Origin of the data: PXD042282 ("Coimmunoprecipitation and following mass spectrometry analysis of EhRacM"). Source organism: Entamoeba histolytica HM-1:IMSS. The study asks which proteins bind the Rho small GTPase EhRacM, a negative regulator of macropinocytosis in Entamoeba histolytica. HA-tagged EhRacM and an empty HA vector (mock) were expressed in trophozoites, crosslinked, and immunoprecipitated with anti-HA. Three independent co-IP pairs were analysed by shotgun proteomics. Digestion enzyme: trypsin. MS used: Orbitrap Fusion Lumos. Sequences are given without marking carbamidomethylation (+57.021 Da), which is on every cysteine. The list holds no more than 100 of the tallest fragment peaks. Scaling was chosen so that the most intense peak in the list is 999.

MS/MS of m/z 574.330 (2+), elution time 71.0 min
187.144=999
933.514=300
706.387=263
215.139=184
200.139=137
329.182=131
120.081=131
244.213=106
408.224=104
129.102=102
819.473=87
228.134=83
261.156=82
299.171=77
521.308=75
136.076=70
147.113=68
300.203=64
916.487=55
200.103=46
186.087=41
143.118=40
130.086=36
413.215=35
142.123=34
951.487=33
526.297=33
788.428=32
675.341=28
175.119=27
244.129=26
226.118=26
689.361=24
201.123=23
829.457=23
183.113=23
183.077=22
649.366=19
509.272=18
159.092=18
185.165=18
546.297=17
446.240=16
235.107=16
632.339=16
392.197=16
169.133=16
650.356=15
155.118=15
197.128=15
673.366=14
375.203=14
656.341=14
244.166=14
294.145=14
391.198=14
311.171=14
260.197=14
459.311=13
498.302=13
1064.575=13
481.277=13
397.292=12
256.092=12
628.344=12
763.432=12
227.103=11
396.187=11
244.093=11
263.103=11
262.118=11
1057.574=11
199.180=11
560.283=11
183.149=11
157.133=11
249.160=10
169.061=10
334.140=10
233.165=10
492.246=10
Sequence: TINIGQLFNK [0.99]
Chemical formula: C52H86N14O15
Matched intensity: 74%
Backbone bonds with an ion: 8 of 9
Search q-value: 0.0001
From protein: Rap/Ran GTPase-activating protein, putative (EHI_155710, C4LWC0)
Taxon: Entamoeba histolytica
Order not fixed by the main ion series: T1-I2
Annotation: 120.081 Imm-F | 129.102 y1-H2O | 130.086 y1-NH3 | 147.113 y1 | 186.087 GQ internal | 187.144 a2 | 197.128 b2-H2O | 200.139 IN-CO internal | 215.139 b2 | 228.134 IN internal | 244.129 y2-NH3 | 261.156 y2 | 262.118 FN internal | 299.171 IGQ internal | 311.171 b3-H2O | 329.182 b3 | 375.203 LFN internal | 391.198 y3-NH3 | 408.224 y3 | 413.215 NIGQ internal | 446.240 GQLF internal | 481.277 b5-H2O | 521.308 y4 | 632.339 y5-NH3 | 649.366 y5 | 689.361 y6-NH3 | 706.387 y6 | 819.473 y7 | 916.487 y8-NH3 | 933.514 y8